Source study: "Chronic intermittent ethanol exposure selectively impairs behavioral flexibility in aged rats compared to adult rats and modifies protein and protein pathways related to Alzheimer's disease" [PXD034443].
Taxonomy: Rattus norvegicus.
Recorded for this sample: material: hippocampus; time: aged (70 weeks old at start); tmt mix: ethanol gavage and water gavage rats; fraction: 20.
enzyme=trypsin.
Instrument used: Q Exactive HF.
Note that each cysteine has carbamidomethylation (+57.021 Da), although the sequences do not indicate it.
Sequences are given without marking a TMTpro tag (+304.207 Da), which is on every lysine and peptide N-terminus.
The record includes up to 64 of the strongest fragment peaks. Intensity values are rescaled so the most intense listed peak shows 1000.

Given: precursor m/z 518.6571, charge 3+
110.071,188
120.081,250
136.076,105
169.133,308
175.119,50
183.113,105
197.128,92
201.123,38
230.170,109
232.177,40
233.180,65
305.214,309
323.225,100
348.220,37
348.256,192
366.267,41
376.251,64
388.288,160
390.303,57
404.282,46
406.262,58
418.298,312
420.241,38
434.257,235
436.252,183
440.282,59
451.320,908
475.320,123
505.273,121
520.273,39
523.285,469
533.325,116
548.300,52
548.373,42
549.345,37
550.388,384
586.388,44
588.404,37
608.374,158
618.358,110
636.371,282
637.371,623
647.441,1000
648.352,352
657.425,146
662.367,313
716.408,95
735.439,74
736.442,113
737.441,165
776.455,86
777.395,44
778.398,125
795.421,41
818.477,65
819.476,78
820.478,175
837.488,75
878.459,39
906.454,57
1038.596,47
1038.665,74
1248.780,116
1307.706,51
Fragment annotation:
647.441 → y3
451.320 → y1
523.285 → b2
550.388 → y2
305.214 → cleaved tag
636.371 → b3
436.252 → b1
608.374 → a3
505.273 → b2-H2O
618.358 → b3-H2O
735.439 → b4
818.477 → b5-H2O
Possible identities:
1. MSLVTAPVK | very high
Modifications: only the fixed ones | Formula: C58[13C]14H126N12[15N]4O18S | Theoretical neutral mass: 1552.9508 Da | Cleavages seen: 7 of 8 | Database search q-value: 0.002 | Source protein: Reticulon-1 (Rtn1, Q64548) | Location: 272-280 | Precursor neutral mass: 1552.949 Da | Residues whose order the peaks leave open: T5-A6